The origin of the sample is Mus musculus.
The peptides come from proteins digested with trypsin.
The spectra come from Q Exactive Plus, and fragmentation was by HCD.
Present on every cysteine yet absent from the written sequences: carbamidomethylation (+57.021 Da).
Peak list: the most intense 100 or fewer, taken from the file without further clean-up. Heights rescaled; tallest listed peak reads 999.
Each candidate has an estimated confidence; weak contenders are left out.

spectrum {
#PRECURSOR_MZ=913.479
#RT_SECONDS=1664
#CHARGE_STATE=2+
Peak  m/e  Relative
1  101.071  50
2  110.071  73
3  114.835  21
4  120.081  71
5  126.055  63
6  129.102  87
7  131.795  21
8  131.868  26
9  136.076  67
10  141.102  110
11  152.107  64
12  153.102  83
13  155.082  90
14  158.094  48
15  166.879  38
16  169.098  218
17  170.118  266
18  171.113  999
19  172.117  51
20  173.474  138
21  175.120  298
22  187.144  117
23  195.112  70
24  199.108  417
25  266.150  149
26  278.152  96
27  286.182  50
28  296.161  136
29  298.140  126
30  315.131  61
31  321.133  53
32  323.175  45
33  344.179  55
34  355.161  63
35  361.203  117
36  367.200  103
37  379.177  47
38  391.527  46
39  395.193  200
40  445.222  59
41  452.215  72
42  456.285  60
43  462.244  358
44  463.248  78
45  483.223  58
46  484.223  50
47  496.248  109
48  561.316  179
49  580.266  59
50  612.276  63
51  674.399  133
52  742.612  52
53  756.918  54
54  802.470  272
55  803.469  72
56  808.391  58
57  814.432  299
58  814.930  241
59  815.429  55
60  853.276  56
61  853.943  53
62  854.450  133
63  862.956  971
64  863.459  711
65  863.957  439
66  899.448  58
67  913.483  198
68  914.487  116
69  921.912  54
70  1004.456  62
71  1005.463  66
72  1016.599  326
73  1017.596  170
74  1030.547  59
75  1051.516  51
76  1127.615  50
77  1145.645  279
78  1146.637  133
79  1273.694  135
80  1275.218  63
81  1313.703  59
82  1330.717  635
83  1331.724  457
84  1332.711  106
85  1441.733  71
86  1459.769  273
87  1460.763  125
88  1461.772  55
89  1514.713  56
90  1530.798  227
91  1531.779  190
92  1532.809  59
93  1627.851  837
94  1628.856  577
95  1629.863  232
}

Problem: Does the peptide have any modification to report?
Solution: Yes. Modification entry: hydroxyisobutyrylation on K9.

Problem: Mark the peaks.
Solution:
175.120  y1
361.203  y2
462.244  y3
561.316  y4
674.399  y5
802.470  y6
1016.599  y7
1145.645  y8
1273.694  y9
1330.717  y10
1459.769  y11
1530.798  y12
1627.851  y13
814.432  y13(2+)
862.956  y14(2+)
199.108  b2
296.161  b3
367.200  b4
496.248  b5
158.094  y1-NH3
344.179  y2-NH3
445.222  y3-NH3
1127.615  y8-H2O
1313.703  y10-NH3
1441.733  y11-H2O
853.943  y14-H2O(2+)
854.450  y14-NH3(2+)
278.152  b3-H2O
171.113  a2
913.483  precursor(2+)
141.102  internal PA-CO
169.098  internal PA
195.112  internal PP
266.150  internal PPA
298.140  internal PAE
315.131  internal EGQ
355.161  internal PAEG
395.193  internal PPAE
452.215  internal PPAEG
456.285  internal K[hydroxyisobutyryl]QL
483.223  internal PAEGQ
101.071  imm Q
172.117  a2 iso1
463.248  y3 iso1
803.469  y6 iso1
814.930  y13(2+) iso1
815.429  y13(2+) iso2
863.459  y14(2+) iso1
863.957  y14(2+) iso2
1017.596  y7 iso1
1331.724  y10 iso1
1460.763  y11 iso1
1461.772  y11 iso2
1628.856  y13 iso1
1629.863  y13 iso2

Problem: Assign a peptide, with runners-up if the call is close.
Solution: TPPAEGQEK[hydroxyisobutyryl]QLVTWR
Posterior probability: 90%
Runners-up: nothing close

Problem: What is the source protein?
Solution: Translin-associated protein X (Tsnax, Q9QZE7), residues 165 to 179.